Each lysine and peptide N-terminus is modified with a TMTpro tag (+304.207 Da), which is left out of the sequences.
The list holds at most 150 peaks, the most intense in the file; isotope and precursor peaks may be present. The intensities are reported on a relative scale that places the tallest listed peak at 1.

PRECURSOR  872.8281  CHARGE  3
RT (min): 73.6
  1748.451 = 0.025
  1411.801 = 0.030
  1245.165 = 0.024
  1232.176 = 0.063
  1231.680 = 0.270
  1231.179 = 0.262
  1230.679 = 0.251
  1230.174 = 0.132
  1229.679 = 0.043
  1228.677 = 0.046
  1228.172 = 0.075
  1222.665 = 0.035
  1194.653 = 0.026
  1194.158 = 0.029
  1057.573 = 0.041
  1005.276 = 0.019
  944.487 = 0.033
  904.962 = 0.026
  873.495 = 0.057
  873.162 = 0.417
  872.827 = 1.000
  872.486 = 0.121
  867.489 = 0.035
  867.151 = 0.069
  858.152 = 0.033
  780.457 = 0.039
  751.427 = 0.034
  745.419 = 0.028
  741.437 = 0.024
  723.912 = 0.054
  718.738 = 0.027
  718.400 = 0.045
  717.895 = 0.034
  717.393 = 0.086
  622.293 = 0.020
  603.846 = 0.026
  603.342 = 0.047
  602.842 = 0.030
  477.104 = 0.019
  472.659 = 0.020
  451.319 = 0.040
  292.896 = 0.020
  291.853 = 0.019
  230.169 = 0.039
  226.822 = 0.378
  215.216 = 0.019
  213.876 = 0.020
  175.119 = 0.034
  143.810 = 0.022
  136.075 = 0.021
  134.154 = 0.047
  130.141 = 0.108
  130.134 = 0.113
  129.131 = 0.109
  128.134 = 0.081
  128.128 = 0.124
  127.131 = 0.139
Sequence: AKYPDLQIIGGNVATAAGAR + a sodium ion in place of a proton (+21.982 Da) (site open) (40%)
What each peak is:
reporter	127.131
reporter	128.128
reporter	128.134
reporter	129.131
reporter	130.134
reporter	130.141
reporter	134.154
imm. Y	136.075
y1+	175.119
b5++	603.342
b5++ 13C	603.846
b7++	723.912
b8++	780.457
precursor-NH3+++	867.151
precursor-NH3+++ 13C	867.489
precursor+++	872.827
precursor+++ 13C	873.162
precursor+++ 13C2	873.495
y18++	904.962
y11+	944.487
y12+	1057.573
y15+	1411.801

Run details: Cleavage enzyme: trypsin. Data were collected on Orbitrap Fusion Lumos.